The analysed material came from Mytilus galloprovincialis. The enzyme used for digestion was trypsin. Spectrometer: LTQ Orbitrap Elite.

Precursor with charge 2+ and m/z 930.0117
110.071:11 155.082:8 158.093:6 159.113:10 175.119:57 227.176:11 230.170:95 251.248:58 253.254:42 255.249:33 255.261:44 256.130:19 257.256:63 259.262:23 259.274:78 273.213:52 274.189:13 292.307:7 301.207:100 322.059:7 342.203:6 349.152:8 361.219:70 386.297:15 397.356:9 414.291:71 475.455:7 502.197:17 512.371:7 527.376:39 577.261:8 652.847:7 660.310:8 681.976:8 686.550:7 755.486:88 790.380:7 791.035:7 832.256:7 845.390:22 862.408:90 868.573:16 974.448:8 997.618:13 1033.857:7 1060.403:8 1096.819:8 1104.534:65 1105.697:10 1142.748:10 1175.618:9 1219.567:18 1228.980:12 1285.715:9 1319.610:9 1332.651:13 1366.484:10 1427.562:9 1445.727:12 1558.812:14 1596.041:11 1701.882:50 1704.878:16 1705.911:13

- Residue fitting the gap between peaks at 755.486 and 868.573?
  Gap: 113.087 | Match: leucine or isoleucine (L/I) | Residue mass: 113.084

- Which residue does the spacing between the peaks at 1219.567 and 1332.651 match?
  Observed 113.084, residue mass 113.084, matched to leucine or isoleucine (L/I).

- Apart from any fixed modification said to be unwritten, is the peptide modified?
  Yes. To report: a TMT 6/10/11-plex tag on the N-terminus.

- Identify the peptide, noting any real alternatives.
  [+229.1629]-AILLDLEPGTMDSVR, 99%

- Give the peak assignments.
  int(PG) 155.082, y1-NH3+ 158.093, y1+ 175.119, int(IL) 227.176, cleaved tag 230.170, int(PGT) 256.130, a1+ 273.213, y2+ 274.189, b1+ 301.207, int(LLD) 342.203, y3+ 361.219, a2+ 386.297, b2+ 414.291, int(PGTMD) 502.197, b3+ 527.376, b5+ 755.486, y8-NH3+ 845.390, y8+ 862.408, b6+ 868.573, b7+ 997.618, y10+ 1104.534, y11+ 1219.567, y12+ 1332.651, y13+ 1445.727, y14+ 1558.812

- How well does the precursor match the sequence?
  From the calculated m/z, 930.0109, an error of +0.8 ppm follows.